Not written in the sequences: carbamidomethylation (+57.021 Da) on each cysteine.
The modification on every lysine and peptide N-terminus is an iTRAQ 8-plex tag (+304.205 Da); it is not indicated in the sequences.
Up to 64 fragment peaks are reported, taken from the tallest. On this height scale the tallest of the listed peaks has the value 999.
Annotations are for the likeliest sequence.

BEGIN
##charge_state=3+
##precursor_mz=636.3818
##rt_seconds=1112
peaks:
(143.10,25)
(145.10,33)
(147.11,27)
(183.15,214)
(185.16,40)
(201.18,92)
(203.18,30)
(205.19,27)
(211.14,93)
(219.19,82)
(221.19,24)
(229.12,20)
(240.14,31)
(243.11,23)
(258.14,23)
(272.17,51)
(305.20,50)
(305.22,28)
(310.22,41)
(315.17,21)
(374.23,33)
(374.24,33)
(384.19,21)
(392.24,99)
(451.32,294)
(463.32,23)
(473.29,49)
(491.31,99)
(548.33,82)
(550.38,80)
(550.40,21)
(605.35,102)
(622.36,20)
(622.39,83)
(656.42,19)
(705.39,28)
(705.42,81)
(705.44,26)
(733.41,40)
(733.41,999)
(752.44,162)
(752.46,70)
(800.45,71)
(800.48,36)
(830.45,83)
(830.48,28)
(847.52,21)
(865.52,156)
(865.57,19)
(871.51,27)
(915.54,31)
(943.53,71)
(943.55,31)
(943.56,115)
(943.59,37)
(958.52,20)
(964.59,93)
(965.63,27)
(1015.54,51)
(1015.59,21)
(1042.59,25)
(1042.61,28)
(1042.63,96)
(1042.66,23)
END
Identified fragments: 733.41 = b5, 451.32 = y1, 183.15 = internal PI-CO, 752.44 = y4, 865.52 = y5, 943.56 = b7, 605.35 = b4, 491.31 = b2, 392.24 = b1, 1042.63 = b8, 964.59 = y6, 211.14 = internal PI, 830.45 = b6, 548.33 = b3, 705.42 = a5, 550.38 = y2, 473.29 = b2-H2O, 915.54 = a7, 243.11 = internal GGQ, 463.32 = a2, 847.52 = y5-H2O, 229.12 = internal ID
Top candidate: SVGGQPIVIDSVK
Reliability: 0.99
Next best: none
Mods: only the fixed ones | Formula: C71[13C]14H147N21[15N]2O25 | Calculated monoisotopic mass: 1906.1349 Da | Intensity explained: 66% | Bond coverage: 11 of 12 | From protein: glutamate-1-semialdehyde 2,1-aminomutase (Ahy_A03g016588, A0A445E3R9) | Position in protein: 71-83 | Organism: Arachis hypogaea | Precursor neutral mass: 1906.124 Da | Order not shown by the fragments: D10-S11

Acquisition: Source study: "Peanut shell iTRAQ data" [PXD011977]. In terms of species, the sample is from Arachis hypogaea. Recorded for this sample: run type: fraction series; material: shell; extract: high-pH reversed-phase peptide fraction; itraq channels: mixed treatment conditions. Digestion: trypsin. MS used: TripleTOF 5600.